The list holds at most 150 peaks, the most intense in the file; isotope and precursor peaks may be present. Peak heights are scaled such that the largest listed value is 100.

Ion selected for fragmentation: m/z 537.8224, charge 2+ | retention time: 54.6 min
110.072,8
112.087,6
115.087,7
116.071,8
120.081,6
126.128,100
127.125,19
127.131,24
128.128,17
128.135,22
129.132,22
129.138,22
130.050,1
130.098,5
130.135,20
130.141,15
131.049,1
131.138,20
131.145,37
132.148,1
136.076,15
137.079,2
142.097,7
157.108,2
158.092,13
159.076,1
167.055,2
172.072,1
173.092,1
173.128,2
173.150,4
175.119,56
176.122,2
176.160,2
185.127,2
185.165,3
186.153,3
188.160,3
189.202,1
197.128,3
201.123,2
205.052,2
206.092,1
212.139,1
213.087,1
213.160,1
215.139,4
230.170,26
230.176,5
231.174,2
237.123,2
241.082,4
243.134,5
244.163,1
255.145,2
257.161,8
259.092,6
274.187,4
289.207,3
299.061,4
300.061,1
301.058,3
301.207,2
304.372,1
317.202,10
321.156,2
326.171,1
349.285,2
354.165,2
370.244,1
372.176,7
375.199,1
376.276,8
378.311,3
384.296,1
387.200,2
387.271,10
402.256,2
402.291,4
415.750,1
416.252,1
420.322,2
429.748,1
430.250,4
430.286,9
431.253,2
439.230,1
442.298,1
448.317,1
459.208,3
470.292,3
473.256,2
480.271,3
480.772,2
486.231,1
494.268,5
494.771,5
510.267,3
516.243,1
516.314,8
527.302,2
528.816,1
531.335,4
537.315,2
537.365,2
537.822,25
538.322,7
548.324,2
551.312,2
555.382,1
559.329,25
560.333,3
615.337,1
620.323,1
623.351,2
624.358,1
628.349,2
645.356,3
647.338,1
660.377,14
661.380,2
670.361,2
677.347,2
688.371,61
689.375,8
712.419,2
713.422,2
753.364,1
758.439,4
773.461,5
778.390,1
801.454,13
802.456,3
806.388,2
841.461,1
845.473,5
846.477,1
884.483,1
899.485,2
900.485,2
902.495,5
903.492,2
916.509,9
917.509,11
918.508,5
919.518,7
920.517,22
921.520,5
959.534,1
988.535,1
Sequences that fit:
- [TMT6plex]-SIEEIVR	99%
PTMs: a TMT 6/10/11-plex tag on the N-terminus; Source protein: Flap endonuclease 1 (FEN1, P39748); Organism: Homo sapiens; Residues whose order the peaks leave open: none
Interpreted peaks: 112.087 = imm. R-NH3, 126.128 = tag reporter, 127.125 = tag reporter, 127.131 = tag reporter, 128.128 = tag reporter, 128.135 = tag reporter, 129.132 = tag reporter, 129.138 = tag reporter, 130.135 = tag reporter, 130.141 = tag reporter, 131.138 = tag reporter, 131.145 = tag reporter, 132.148 = tag reporter M+1, 157.108 = y_1-H2O+, 158.092 = y_1-NH3+, 175.119 = y_1+, 176.122 = y_1+ M+1, 185.165 = IV-CO internal, 213.160 = IV internal, 215.139 = IE-CO internal, 230.170 = whole tag, 231.174 = whole tag M+1, 241.082 = EE-H2O internal, 243.134 = IE internal, 257.161 = y_2-NH3+, 259.092 = EE internal, 274.187 = y_2+, 289.207 = a_1+, 317.202 = b_1+, 354.165 = IEE-H2O internal, 370.244 = y_3-NH3+, 372.176 = IEE internal, 387.271 = y_3+, 402.291 = a_2+, 430.286 = b_2+, 516.314 = y_4+, 528.816 = parent-H2O++, 531.335 = a_3+, 537.822 = parent++, 538.322 = parent++ M+1, 559.329 = b_3+, 560.333 = b_3+ M+1, 645.356 = y_5+, 660.377 = a_4+, 661.380 = a_4+ M+1, 670.361 = b_4-H2O+, 688.371 = b_4+, 689.375 = b_4+ M+1, 758.439 = y_6+, 773.461 = a_5+, 801.454 = b_5+, 802.456 = b_5+ M+1

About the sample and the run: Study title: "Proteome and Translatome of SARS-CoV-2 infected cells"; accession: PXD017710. This sample is of Homo sapiens origin. Sample details: run type: fraction series; material: cells; fraction: 2. The protein sample was treated with trypsin for digestion. Peptides were fragmented with HCD and the spectra were recorded on Q Exactive HF.